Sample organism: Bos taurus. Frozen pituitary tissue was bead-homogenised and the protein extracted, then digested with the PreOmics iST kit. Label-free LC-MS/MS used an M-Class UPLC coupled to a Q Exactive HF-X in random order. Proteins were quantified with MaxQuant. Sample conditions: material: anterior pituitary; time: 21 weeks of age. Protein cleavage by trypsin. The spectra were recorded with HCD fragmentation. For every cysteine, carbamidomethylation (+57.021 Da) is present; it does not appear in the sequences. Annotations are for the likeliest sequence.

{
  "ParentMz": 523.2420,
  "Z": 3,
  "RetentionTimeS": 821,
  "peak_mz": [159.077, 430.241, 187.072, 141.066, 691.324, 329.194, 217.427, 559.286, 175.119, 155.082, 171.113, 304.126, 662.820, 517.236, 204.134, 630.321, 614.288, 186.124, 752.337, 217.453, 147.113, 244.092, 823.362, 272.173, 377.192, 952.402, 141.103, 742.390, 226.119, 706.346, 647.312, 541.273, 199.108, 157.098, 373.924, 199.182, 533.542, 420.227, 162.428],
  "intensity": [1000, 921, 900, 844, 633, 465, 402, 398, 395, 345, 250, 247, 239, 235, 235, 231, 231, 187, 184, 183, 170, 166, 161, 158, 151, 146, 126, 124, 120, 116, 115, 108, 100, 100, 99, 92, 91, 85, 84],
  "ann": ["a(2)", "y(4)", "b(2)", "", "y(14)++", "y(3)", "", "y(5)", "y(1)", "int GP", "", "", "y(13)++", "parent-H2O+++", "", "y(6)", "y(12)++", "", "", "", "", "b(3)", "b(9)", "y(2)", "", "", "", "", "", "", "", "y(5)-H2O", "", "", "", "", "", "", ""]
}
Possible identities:
* GEGPGPRGDDAETGPR (confidence 0.99)
PTMs: none | Bonds covered: 10 of 15